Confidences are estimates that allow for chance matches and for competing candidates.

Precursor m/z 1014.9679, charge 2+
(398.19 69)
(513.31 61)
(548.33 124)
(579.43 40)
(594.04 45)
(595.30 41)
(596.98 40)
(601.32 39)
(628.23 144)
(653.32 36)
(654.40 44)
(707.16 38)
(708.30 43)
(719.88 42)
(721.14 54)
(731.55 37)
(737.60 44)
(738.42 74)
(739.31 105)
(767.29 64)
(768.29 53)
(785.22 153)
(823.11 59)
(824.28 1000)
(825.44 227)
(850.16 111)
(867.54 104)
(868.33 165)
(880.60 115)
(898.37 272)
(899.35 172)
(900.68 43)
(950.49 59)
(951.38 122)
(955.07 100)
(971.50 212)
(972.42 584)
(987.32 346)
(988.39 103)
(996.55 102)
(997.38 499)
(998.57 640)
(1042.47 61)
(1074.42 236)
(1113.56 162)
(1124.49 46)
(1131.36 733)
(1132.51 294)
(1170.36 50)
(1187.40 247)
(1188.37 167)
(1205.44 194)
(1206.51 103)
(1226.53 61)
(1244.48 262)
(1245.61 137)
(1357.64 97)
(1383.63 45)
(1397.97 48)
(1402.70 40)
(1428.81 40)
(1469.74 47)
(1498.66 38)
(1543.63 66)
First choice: LDQEDALLGSYPVDDGC[Carbamidomethyl]R[Label:13C(6)]
Conf.: almost certain
Other possibilities: n/a
Formula: C78[13C]6H131N23O33S | Monoisotopic mass: 2027.9202 Da | Mass error: +0.5 ppm | Intensity explained: 55% | Backbone bonds with an ion: 9 of 17 | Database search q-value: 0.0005 | Species: Mus musculus | Precursor neutral mass: 2027.921 Da | Order not shown by the fragments: L1-E4, D5-A6, P12-V13, G16-R18
Matched peaks: y_3 at 398.19 | y_5 at 628.23 | b_7-H2O at 767.29 | b_7 at 785.22 | y_7 at 824.28 | y_7 M+1 at 825.44 | b_8 at 898.37 | b_8 M+1 at 899.35 | y_8 at 987.32 | y_8 M+1 at 988.39 | b_10 at 1042.47 | y_9 at 1074.42 | y_10 at 1131.36 | y_10 M+1 at 1132.51 | b_11-H2O at 1187.40 | b_11-H2O M+1 at 1188.37 | b_11 at 1205.44 | b_11 M+1 at 1206.51 | y_11-H2O at 1226.53 | y_11 at 1244.48 | y_11 M+1 at 1245.61 | y_12 at 1357.64 | b_13-H2O at 1383.63 | b_14-H2O at 1498.66 | y_14 at 1543.63

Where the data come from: Sample: Mus musculus. The sample: strain: TtT/GF; material: cultured cells; silac mix: vehicle (light) and SB431542 TGFβ receptor I inhibitor (heavy); fraction: fraction 1. The protein sample was treated with trypsin for digestion. These spectra were measured on LTQ Orbitrap. Fragment tolerance: 0.5 m/z.